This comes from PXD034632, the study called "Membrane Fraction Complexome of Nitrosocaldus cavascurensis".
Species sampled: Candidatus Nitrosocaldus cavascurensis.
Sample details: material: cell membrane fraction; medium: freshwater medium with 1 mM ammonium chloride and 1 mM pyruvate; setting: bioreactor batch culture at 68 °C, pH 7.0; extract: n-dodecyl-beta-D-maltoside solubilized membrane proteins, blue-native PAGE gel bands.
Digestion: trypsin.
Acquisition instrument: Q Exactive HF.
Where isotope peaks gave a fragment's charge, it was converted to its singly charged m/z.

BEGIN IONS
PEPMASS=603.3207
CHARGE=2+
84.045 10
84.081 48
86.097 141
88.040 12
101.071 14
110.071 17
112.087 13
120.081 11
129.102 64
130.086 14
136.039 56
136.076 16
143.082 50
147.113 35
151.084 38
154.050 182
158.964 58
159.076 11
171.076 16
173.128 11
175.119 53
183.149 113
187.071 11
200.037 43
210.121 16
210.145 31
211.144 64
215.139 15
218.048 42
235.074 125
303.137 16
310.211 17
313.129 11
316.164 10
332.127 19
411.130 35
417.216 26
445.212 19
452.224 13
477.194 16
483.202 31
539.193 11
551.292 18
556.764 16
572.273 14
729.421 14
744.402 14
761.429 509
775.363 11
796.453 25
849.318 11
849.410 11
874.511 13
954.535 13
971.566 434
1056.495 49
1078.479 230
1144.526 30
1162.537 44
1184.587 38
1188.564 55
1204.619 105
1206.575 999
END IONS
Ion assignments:
175.119,y1
452.224,y3
551.292,y4
761.429,y6
874.511,y7
971.566,y8
235.074,b2
332.127,b3
445.212,b4
744.402,y6-NH3
954.535,y8-NH3
171.076,b2-CH4SO
417.216,a4
310.211,PLV internal
86.097,imm(L/I)
112.087,imm(R-NH3)
136.076,imm(Y)
Shortlist:
1. SM[Oxidation]PLPLVYNR, 0.99
PTMs: oxidation on M2; Elemental formula: C54H88N14O15S; Error: -0.5 ppm; Explained intensity: 35%; Bond coverage: 6 of 9; Protein's organism: Candidatus Nitrosocaldus; Order taken from the database: S1-M2, P5-L6, Y8-N9